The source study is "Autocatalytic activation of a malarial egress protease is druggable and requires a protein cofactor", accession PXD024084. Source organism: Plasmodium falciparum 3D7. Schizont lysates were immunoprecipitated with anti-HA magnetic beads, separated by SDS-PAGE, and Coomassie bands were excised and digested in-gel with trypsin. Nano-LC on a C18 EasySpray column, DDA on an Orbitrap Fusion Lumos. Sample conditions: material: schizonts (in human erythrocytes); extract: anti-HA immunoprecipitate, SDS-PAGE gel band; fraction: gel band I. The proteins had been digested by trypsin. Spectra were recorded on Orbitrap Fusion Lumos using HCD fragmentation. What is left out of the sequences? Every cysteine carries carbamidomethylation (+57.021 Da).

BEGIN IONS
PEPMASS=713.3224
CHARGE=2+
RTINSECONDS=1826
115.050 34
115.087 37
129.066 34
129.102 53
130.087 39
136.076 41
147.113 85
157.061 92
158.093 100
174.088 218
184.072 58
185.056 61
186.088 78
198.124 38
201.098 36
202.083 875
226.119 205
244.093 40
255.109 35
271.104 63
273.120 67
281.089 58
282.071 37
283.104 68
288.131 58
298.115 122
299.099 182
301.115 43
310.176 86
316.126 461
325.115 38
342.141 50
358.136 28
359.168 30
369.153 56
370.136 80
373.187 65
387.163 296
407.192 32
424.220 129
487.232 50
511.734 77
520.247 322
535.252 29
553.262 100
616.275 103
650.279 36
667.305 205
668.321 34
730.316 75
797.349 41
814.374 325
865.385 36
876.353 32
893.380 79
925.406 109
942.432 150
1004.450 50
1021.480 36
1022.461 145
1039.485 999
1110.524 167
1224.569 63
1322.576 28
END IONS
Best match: NSNAPQFNENYK 99%
Calculated mass: 1424.6321 Da; Share of listed intensity explained: 89%; Cleavages seen: 10 of 11; Organism: Plasmodium falciparum; Observed mass: 1424.630 Da; Peptide ends: one end was not made by the enzyme; Residues the ladder does not order: N1-S2
Fragment annotation: 1039.49 (y8), 202.08 (b2), 316.13 (b3), 814.37 (y6), 520.25 (y8++), 387.16 (b4), 174.09 (a2), 226.12 (internal PQ), 667.31 (y5), 299.10 (b3-NH3), 1110.52 (y9), 942.43 (y7), 1022.46 (y8-NH3), 424.22 (y3), 298.12 (b3-H2O), 925.41 (y7-NH3), 616.28 (internal PQFNE), 158.09 (internal NA-CO), 553.26 (y4), 310.18 (y2), 147.11 (y1), 370.14 (b4-NH3), 186.09 (internal NA), 511.73 (y8-NH3++), 730.32 (internal PQFNEN), 273.12 (internal SNA), 373.19 (internal PQF), 1224.57 (y10), 185.06 (b2-NH3), 288.13 (a3), 184.07 (b2-H2O), 369.15 (b4-H2O), 129.10 (y1-H2O), 487.23 (internal PQFN), 797.35 (y6-NH3), 136.08 (Imm-Y), 244.09 (internal NE), 130.09 (y1-NH3), 198.12 (internal PQ-CO), 1021.48 (y8-H2O), 650.28 (y5-NH3), 255.11 (internal SNA-H2O), 407.19 (y3-NH3), 359.17 (a4), 535.25 (y4-H2O), 358.14 (internal NEN)